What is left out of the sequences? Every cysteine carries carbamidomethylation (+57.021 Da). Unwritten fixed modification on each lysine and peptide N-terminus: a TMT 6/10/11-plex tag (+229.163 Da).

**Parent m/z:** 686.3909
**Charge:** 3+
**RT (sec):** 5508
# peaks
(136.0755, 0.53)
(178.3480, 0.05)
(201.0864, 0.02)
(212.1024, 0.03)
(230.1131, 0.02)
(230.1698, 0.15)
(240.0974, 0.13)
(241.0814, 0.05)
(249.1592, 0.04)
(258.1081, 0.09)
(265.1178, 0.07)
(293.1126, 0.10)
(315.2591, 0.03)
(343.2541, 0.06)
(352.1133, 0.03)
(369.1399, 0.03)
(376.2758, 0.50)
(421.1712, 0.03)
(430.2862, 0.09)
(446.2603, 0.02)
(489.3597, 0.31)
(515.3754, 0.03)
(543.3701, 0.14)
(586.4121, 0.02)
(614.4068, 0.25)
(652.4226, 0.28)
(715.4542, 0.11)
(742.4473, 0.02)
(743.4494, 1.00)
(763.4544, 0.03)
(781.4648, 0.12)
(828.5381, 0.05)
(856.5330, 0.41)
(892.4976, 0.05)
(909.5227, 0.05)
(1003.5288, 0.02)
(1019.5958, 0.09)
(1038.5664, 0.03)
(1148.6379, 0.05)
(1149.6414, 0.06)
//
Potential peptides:
1. LSLAEIYEQEYIK: leaning, 80%
2. LSLAEIYEQEYLK: doubtful, 15%
The sequence fits with Ile and with Leu.
Measured neutral mass: 2056.151 Da
Annotated peaks (first sequence): 136.0755 -> imm(Y), 201.0864 -> AE internal, 230.1131 -> EQ-CO internal, 230.1698 -> tag ion, 240.0974 -> EQ-H2O internal, 258.1081 -> EQ internal, 265.1178 -> YE-CO internal, 293.1126 -> YE internal, 315.2591 -> a1, 343.2541 -> b1, 376.2758 -> y1, 421.1712 -> YEQ internal, 430.2862 -> b2, 446.2603 -> y5-H2O++, 489.3597 -> y2, 515.3754 -> a3, 543.3701 -> b3, 586.4121 -> a4, 614.4068 -> b4, 652.4226 -> y3, 715.4542 -> a5, 743.4494 -> b5, 763.4544 -> y4-H2O, 781.4648 -> y4, 828.5381 -> a6, 856.5330 -> b6, 892.4976 -> y5-NH3, 909.5227 -> y5, 1019.5958 -> b7, 1038.5664 -> y6, 1148.6379 -> b8, 1149.6414 -> b8 iso1

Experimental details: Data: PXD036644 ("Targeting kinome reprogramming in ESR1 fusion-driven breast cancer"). Organisms in this study: Homo sapiens and Mus musculus. Sample conditions: material: patient-derived xenograft tumor; clinical group: ER-positive breast cancer; fraction: 05. Digestion of the proteins employed trypsin. Recorded with HCD fragmentation (instrument: LTQ Orbitrap).